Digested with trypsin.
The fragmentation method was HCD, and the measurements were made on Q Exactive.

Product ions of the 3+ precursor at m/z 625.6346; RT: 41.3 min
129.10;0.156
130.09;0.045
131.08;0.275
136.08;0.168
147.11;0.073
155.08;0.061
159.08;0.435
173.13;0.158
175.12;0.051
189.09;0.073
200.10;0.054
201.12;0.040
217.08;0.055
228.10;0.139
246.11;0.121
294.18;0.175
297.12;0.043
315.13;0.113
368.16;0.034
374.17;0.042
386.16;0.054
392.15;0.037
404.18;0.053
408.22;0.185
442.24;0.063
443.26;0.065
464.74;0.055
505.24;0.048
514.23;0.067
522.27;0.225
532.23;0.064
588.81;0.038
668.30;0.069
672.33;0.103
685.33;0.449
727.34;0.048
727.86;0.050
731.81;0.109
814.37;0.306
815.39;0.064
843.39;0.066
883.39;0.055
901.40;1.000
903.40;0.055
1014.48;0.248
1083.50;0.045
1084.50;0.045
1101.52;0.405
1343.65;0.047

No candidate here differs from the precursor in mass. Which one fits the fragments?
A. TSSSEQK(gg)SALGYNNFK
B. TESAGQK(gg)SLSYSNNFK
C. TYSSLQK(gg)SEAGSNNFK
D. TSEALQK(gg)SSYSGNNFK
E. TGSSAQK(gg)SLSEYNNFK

Option E. Number of matched b and y ions: 6 for A, 5 for B, 5 for C, 5 for D and 16 for E.

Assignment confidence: 99%
Assignments: 147.11: y(1) +K, 294.18: y(2) +F, 408.22: y(3) +N, 522.27: y(4) +N, 685.33: y(5) +Y, 814.37: y(6) +E, 901.40: y(7) +S, 1014.48: y(8) +L, 1101.52: y(9) +S, 1343.65: y(10) +K(gg), 672.33: y(10)++, 815.39: y(13)++ +SAQ, 159.08: b(2) +TG, 246.11: b(3) +S, 404.18: b(5) +SA, 532.23: b(6) +Q, 129.10: y(1)-H2O, 130.09: y(1)-NH3, 505.24: y(4)-NH3, 668.30: y(5)-NH3, 883.39: y(7)-H2O, 1083.50: y(9)-H2O, 1084.50: y(9)-NH3, 727.34: y(11)-H2O++, 727.86: y(11)-NH3++, 228.10: b(3)-H2O, 315.13: b(4)-H2O, 386.16: b(5)-H2O, 514.23: b(6)-H2O, 843.39: b(8)-H2O, 131.08: a(2), 173.13: internal SL-CO, 189.09: internal SE-CO, 200.10: internal AQ, 201.12: internal SL, 217.08: internal SE, 374.17: internal SSAQ, 392.15: internal YNN, 442.24: internal AQK(gg), 443.26: internal K(gg)SL, 136.08: Y immonium